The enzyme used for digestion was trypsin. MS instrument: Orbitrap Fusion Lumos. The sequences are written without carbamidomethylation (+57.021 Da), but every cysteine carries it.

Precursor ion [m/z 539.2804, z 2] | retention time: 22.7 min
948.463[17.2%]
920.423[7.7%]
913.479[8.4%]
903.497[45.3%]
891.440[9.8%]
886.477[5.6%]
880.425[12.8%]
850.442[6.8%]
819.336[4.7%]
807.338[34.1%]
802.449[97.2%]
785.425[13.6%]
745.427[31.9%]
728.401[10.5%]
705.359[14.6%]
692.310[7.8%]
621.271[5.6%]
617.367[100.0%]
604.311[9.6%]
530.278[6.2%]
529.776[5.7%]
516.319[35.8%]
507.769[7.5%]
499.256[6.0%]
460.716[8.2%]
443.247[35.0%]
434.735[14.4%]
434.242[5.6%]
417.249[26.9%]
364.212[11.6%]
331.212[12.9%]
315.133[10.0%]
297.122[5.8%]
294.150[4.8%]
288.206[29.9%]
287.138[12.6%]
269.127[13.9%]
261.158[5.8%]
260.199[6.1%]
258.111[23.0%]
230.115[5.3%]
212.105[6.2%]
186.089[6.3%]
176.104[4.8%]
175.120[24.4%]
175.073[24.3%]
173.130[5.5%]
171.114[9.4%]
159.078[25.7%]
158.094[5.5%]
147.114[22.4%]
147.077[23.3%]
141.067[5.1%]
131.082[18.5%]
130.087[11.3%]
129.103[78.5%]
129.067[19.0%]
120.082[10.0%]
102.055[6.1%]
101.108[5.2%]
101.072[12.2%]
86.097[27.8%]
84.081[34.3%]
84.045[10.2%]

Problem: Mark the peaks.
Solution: 84.045 immonium E-18; 86.097 immonium L/I; 101.072 immonium Q; 102.055 immonium E; 131.082 TG-28 internal; 141.067 TG-18 internal; 147.077 a2; 158.094 y1-17; 159.078 TG internal; 175.073 b2; 175.120 y1; 186.089 GQ internal; 212.105 QT-18 internal; 230.115 QT internal; 258.111 b3-18; 269.127 TGQ-18 internal; 287.138 TGQ internal; 288.206 y2; 315.133 b4-18; 364.212 y6-18^2; 417.249 y3; 443.247 y8-18^2; 516.319 y4; 530.278 precursor-18^2; 617.367 y5; 728.401 y6-17; 745.427 y6; 785.425 y7-17; 802.449 y7; 886.477 y8-17; 903.497 y8

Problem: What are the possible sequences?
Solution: SSTGQTVELR
Conf.: secure, 99%